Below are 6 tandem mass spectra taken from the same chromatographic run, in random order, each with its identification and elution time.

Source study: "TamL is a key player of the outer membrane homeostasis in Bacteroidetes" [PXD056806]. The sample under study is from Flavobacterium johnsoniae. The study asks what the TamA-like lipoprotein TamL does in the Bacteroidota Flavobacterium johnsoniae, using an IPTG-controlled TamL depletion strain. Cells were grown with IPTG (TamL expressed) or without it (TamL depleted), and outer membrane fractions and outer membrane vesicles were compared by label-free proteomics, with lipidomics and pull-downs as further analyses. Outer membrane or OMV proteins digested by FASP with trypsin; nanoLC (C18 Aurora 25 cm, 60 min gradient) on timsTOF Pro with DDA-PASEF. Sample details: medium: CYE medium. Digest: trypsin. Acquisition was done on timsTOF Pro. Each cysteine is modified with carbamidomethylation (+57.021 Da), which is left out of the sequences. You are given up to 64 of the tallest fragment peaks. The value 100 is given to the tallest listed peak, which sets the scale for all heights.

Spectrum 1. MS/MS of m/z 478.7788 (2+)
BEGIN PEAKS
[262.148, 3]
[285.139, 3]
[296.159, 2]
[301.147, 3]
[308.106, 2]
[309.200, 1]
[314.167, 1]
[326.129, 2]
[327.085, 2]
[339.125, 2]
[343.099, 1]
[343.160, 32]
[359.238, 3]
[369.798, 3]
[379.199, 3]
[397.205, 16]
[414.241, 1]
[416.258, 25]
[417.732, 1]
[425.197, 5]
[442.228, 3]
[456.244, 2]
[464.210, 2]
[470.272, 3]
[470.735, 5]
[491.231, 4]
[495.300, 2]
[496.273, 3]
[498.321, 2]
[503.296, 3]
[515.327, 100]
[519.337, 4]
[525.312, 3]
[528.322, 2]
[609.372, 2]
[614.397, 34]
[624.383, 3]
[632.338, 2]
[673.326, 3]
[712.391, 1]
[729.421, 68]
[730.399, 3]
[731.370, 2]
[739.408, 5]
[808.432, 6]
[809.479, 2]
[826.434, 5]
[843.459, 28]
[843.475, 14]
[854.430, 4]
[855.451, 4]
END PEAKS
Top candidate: LNDVVGLAR, 99%
Assigned peaks:
515.327: y5+
729.421: y7+
614.397: y6+
343.160: b3+
416.258: y4+
826.434: y8-NH3+
425.197: b4-NH3+
442.228: b4+
359.238: y3+
326.129: b3-NH3+
314.167: int(DVV)
712.391: y7-NH3+
Retention time: 39.5 min

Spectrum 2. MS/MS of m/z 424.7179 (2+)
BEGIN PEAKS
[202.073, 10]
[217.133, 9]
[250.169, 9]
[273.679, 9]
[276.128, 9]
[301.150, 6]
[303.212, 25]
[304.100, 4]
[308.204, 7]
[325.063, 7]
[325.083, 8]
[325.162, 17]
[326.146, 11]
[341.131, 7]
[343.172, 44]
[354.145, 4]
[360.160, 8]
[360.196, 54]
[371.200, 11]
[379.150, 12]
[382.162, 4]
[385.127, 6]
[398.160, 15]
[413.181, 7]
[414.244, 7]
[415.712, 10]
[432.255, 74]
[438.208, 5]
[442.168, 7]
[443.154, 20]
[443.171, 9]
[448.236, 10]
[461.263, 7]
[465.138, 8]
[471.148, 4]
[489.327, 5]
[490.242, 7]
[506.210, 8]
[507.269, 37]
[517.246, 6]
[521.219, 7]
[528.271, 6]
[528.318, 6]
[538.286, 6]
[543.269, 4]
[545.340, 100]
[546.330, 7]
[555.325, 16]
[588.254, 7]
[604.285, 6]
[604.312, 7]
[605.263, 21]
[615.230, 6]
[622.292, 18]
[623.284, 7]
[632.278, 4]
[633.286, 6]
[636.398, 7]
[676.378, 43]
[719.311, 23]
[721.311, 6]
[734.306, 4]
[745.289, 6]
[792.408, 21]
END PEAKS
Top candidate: GDMLEKR, 95%
Assigned peaks:
545.340: y4+
432.255: y3+
676.378: y5+
303.212: y2+
415.712: prec-H2O++
360.160: int(DML)
414.244: y3-H2O+
528.318: y4-NH3+
304.100: b3+
Retention time: 7.9 min

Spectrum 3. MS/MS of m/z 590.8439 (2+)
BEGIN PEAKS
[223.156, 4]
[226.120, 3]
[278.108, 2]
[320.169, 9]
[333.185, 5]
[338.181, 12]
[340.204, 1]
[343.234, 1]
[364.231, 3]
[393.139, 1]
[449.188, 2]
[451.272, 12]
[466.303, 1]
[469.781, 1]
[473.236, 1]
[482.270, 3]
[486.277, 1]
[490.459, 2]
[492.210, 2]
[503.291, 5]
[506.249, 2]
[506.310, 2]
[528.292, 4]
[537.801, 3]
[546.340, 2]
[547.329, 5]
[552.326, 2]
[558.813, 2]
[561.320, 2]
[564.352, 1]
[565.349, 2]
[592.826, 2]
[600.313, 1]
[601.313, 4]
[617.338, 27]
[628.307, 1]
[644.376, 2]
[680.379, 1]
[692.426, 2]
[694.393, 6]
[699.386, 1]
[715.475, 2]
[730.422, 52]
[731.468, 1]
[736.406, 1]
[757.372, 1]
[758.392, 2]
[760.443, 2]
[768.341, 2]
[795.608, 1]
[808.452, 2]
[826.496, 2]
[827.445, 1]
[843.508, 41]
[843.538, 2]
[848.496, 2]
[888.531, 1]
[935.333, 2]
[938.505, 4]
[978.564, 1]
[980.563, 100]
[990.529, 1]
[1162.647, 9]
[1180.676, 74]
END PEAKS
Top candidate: SIHLLNGLGTR, 90% or SLHILNGLGTR, 5%
These differ only by I and L, which have the same mass.
Assigned peaks under the best match:
980.563: y9+
1180.676: prec+
730.422: y7+
843.508: y8+
617.338: y6+
338.181: b3+
451.272: b4+
320.169: b3-H2O+
333.185: y3+
503.291: y5+
547.329: y10++
482.270: y9-NH3++
848.496: b8+
546.340: b5-H2O+
564.352: b5+
600.313: y6-NH3+
Retention time: 51.1 min

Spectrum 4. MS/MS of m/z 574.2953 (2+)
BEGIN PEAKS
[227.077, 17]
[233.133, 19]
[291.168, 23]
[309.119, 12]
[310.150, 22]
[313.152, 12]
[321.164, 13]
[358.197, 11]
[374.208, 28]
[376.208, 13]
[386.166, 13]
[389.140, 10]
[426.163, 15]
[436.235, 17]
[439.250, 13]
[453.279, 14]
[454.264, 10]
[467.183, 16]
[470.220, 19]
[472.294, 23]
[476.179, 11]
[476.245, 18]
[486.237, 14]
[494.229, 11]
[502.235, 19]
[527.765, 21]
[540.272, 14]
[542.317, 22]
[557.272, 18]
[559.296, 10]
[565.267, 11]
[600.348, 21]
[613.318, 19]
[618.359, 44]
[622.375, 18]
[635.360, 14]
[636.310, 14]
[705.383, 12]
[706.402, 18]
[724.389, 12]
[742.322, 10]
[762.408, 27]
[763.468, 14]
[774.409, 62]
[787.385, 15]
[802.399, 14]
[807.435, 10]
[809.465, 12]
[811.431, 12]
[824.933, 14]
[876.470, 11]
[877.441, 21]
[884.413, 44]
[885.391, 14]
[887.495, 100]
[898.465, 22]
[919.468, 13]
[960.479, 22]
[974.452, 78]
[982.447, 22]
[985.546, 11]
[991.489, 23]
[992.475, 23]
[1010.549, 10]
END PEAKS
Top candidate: GVDNGSFPNLK, 90%
Assigned peaks:
974.452: y9-NH3+
618.359: y5+
762.408: y7+
991.489: y9+
426.163: b5-NH3+
453.279: y4-H2O+
386.166: b4+
705.383: y6+
876.470: y8+
454.264: y4-NH3+
Retention time: 42.0 min

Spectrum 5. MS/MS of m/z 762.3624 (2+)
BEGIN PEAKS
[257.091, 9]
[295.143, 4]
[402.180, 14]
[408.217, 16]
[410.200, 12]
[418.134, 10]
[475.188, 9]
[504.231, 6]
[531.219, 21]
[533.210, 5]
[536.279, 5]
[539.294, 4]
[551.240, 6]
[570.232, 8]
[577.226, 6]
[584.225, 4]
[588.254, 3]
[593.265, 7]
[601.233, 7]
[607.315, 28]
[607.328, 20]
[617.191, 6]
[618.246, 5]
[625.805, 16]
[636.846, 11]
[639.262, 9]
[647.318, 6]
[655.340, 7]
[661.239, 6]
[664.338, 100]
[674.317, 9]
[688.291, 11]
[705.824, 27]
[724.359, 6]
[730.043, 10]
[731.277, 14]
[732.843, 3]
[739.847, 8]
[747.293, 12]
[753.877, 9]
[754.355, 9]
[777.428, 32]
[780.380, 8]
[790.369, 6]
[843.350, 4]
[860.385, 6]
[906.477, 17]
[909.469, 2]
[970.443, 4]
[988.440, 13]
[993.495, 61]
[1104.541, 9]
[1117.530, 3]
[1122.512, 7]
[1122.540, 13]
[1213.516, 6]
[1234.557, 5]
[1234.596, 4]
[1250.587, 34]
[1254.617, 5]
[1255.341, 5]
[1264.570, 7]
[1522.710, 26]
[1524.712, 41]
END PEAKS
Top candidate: ICQESEIGAQFGGK, 99%
Assigned peaks:
664.338: y7+
993.495: y10+
1250.587: y12+
777.428: y8+
607.315: y6+
705.824: y13++
531.219: b4+
906.477: y9+
625.805: y12++
408.217: y4+
402.180: b3+
988.440: b9+
1122.540: y11+
747.293: b6+
418.134: int(CQE)
1104.541: y11-H2O+
601.233: b5-NH3+
647.318: y7-NH3+
860.385: b7+
536.279: y5+
618.246: b5+
843.350: b7-NH3+
970.443: b9-H2O+
Retention time: 38.7 min

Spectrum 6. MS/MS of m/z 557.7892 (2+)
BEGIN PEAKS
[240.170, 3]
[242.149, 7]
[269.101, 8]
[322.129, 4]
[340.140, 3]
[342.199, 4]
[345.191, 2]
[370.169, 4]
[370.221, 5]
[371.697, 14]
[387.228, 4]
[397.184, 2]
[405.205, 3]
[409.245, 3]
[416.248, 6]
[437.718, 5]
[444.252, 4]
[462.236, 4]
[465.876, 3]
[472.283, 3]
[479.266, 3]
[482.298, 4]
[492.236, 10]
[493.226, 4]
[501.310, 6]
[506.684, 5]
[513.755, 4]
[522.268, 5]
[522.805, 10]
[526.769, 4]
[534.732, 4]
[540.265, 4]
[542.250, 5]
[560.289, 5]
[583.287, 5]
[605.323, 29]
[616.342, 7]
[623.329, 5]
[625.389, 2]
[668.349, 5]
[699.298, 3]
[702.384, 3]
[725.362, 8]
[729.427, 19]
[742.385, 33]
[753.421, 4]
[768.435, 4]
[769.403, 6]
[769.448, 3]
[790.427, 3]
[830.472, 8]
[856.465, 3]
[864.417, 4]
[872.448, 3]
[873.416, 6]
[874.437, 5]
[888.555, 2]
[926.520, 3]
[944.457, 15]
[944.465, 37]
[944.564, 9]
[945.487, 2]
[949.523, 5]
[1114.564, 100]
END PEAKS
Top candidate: AVAMHLSTER, 99%
Assigned peaks:
1114.564: prec+
944.465: y8+
742.385: y6+
605.323: y5+
371.697: y6++
492.236: y4+
725.362: y6-NH3+
242.149: b3+
873.416: y7+
522.268: y9++
623.329: b6+
513.755: y9-NH3++
340.140: int(AMH)
405.205: y3+
Retention time: 20.1 min